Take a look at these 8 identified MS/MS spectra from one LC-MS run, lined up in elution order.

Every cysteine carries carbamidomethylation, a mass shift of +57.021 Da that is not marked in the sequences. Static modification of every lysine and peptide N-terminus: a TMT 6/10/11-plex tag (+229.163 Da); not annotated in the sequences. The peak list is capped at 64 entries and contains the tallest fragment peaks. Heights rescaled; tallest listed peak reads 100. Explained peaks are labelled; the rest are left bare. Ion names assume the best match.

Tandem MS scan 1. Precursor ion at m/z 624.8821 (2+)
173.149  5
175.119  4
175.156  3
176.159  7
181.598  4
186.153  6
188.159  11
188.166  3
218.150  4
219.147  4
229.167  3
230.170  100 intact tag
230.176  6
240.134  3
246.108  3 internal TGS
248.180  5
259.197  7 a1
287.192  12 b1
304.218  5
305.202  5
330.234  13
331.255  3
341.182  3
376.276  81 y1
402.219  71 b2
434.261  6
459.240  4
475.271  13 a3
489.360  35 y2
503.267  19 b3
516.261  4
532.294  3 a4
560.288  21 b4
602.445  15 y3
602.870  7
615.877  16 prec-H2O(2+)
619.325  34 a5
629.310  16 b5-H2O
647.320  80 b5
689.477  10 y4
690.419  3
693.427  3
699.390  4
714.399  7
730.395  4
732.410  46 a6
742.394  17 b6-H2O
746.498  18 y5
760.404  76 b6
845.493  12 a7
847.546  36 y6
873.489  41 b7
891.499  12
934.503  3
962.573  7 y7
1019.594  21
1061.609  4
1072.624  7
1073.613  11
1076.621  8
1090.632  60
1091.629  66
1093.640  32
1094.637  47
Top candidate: GDTGSLIK
ID confidence: 99%

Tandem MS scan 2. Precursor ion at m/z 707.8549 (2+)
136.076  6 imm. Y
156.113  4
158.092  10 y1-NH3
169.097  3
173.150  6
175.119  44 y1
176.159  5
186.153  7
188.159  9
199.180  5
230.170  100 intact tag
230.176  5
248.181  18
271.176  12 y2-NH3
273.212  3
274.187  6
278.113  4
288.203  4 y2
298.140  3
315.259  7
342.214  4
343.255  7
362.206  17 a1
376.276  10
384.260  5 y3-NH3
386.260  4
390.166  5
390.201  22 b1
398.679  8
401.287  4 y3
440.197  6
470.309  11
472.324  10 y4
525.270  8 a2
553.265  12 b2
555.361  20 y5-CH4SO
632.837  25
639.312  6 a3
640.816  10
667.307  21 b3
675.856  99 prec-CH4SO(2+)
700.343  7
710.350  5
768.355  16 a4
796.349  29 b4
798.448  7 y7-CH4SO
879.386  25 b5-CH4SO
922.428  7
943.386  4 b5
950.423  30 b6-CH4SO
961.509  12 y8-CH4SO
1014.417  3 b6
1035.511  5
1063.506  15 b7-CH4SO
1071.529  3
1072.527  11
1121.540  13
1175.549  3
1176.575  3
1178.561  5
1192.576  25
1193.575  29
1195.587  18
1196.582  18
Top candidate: CYNEM(ox)ALIR
ID confidence: 99%

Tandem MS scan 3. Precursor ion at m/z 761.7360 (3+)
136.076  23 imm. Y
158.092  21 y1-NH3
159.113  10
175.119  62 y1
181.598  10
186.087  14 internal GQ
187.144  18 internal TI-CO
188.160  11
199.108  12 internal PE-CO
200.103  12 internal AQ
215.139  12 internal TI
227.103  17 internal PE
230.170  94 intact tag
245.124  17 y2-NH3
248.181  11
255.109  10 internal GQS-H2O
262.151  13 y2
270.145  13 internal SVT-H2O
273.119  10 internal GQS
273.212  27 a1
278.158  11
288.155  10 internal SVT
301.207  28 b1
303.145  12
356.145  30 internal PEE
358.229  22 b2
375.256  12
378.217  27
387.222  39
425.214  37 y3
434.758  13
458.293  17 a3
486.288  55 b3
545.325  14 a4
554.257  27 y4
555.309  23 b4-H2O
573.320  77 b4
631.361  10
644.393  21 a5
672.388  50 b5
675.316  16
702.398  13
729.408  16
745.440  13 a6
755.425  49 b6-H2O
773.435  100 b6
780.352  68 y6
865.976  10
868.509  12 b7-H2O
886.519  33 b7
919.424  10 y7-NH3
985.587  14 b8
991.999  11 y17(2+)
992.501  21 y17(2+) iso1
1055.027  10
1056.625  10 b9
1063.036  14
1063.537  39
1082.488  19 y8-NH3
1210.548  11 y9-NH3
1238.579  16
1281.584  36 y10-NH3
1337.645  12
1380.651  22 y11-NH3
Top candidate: AGQSVTIVAQYRPEEYSR
ID confidence: 99%

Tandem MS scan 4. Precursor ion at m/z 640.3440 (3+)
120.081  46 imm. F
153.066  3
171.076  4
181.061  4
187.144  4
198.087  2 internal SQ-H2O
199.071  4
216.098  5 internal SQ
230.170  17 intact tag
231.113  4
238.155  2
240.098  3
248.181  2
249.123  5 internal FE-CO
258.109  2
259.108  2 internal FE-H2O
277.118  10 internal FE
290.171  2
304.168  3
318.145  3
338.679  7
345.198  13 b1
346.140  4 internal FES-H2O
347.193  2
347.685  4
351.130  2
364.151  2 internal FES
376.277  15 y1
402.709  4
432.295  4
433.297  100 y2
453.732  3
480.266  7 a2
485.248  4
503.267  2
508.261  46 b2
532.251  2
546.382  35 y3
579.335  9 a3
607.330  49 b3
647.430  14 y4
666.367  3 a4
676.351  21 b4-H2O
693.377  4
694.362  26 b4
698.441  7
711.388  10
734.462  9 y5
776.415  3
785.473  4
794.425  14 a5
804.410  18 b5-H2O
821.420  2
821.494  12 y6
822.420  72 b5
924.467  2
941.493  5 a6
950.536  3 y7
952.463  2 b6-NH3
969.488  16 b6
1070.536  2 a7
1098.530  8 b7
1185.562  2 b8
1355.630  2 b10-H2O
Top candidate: DYVSQFESSTLGK
ID confidence: 99%

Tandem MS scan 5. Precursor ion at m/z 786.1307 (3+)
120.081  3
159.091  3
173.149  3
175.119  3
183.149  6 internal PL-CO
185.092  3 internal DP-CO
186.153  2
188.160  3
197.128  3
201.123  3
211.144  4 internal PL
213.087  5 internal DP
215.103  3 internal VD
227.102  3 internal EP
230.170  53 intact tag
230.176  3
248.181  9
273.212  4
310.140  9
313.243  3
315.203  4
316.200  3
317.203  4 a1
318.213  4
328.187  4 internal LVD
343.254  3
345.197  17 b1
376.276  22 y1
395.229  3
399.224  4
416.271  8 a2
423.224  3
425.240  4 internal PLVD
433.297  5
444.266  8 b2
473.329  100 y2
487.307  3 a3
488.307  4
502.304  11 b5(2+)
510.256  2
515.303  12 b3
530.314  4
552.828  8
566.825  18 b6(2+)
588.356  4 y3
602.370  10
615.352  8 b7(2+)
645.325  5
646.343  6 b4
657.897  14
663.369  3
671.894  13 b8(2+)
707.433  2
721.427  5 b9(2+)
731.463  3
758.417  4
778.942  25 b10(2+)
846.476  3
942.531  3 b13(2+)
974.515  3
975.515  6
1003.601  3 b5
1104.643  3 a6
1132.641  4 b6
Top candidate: DVAMKEPLVDIVDPK
ID confidence: 99%

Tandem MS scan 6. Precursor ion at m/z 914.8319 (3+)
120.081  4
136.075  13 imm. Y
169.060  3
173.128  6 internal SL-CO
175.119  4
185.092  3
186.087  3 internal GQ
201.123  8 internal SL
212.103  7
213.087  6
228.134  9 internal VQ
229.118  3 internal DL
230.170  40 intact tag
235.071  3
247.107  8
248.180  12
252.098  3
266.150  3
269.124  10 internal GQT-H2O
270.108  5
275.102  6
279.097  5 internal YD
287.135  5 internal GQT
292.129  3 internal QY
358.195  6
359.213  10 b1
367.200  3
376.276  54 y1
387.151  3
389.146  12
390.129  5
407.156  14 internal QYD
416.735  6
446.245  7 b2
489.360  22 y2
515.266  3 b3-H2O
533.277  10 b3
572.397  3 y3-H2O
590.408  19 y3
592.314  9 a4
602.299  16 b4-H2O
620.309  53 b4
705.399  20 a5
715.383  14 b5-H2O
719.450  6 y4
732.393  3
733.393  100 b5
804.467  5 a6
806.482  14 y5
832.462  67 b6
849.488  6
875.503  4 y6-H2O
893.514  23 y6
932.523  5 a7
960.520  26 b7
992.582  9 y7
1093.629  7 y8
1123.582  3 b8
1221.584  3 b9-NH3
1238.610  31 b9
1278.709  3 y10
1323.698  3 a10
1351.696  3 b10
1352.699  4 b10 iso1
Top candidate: ESSSLVQYDLIGQTVSSETIK
ID confidence: 99%

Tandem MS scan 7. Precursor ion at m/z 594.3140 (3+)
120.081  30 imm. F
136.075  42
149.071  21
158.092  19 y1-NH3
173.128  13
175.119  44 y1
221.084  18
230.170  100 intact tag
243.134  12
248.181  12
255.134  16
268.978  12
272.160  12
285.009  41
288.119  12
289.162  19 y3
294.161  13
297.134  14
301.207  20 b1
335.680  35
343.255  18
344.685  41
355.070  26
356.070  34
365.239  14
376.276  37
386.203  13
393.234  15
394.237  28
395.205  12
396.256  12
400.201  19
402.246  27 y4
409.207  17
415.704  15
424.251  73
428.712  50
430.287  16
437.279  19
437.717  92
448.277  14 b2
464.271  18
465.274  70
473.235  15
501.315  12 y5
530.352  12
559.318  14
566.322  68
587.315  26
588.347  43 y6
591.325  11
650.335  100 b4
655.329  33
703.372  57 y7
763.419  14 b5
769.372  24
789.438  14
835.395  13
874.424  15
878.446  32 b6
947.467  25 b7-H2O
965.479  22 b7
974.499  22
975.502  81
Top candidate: AFSDLDSIDSVLGGR
ID confidence: 99%

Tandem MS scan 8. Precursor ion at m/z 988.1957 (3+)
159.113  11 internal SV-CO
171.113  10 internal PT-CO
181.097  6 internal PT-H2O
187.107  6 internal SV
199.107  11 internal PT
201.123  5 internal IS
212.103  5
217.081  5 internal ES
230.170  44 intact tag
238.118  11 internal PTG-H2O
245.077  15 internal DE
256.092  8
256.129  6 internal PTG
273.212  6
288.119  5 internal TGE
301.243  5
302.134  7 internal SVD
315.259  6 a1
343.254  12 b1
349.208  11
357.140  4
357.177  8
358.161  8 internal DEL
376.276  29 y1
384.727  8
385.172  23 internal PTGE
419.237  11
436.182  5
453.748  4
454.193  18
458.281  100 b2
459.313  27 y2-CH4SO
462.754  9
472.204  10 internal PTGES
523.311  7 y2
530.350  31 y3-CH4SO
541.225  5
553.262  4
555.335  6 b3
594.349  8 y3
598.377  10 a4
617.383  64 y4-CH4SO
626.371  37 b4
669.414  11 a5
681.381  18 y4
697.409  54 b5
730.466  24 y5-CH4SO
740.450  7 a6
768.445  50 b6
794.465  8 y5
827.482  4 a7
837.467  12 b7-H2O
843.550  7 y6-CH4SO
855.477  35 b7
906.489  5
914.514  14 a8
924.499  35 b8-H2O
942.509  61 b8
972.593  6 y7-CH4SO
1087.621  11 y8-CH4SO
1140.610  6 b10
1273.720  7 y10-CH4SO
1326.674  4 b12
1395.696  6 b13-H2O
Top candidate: LDPAAASSPTGESVISVDELISAM(ox)K
ID confidence: 99%

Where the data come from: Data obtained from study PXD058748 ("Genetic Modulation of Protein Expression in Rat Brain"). Biological source: Rattus norvegicus. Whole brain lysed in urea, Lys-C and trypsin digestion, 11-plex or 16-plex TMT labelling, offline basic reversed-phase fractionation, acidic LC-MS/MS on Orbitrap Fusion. Recorded for this sample: material: whole brain. Protein cleavage by trypsin. MS/MS on Orbitrap Fusion, fragmentation by HCD.